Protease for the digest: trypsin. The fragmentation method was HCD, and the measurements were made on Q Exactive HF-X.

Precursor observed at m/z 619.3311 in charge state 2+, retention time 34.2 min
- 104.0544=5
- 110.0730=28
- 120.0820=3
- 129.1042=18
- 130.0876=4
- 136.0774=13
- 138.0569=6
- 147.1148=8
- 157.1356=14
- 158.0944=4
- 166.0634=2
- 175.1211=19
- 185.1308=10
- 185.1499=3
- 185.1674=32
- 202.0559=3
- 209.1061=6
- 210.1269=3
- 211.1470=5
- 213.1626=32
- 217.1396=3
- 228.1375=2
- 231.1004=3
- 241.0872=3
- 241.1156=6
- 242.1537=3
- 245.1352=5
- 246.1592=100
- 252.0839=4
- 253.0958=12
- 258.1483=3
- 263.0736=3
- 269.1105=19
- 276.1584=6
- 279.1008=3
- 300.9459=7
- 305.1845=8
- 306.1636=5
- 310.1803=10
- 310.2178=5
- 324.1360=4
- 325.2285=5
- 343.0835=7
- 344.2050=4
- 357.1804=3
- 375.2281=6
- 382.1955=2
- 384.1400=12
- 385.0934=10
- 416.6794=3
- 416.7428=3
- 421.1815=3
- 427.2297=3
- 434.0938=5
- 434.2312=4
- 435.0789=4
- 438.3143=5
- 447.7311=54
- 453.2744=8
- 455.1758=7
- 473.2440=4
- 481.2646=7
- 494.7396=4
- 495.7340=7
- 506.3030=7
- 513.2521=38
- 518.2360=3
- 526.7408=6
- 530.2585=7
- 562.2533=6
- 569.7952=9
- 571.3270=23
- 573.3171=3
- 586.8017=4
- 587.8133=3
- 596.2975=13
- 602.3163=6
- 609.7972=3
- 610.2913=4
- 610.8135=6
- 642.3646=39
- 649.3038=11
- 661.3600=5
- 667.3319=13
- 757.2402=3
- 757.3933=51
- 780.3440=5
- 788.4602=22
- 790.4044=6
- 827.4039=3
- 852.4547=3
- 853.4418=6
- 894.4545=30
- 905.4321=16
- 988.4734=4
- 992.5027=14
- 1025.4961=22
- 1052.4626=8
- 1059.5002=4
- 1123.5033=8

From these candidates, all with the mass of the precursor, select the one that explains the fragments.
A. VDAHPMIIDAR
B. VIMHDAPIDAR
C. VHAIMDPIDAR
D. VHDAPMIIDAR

Option: B; peptide: VIMHDAPIDAR. Compare the matched b and y ions: 4 for A, 16 for B, 6 for C and 4 for D.

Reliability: confident
Peak assignments:
m/z 104.0544: immonium M
m/z 110.0730: immonium H
m/z 158.0944: y1-NH3+
m/z 175.1211: y1+
m/z 185.1674: a2+
m/z 211.1470: internal PI
m/z 213.1626: b2+
m/z 217.1396: internal IM-CO
m/z 241.1156: internal MH-CO
m/z 245.1352: internal IM
m/z 246.1592: y2+
m/z 253.0958: internal HD
m/z 269.1105: internal MH
m/z 324.1360: internal HDA
m/z 344.2050: b3+
m/z 382.1955: internal IMH
m/z 384.1400: internal MHD
m/z 447.7311: y8++
m/z 455.1758: internal MHDA
m/z 481.2646: b4+
m/z 513.2521: y9++
m/z 569.7952: y10++
m/z 571.3270: y5+
m/z 596.2975: b5+
m/z 610.8135: p-NH3++
m/z 642.3646: y6+
m/z 667.3319: b6+
m/z 757.3933: y7+
m/z 894.4545: y8+
m/z 992.5027: b9+
m/z 1025.4961: y9+
Looks chimeric with: IAM(ox)DENLEGTK, 2+, precursor 618.80. Ions: y1+ 147.1148, b2+ 185.1308, y3+ 305.1845, y4+ 434.2312, y6+ 661.3600, y7+ 790.4044, y8+ 905.4321, y10+ 1123.5033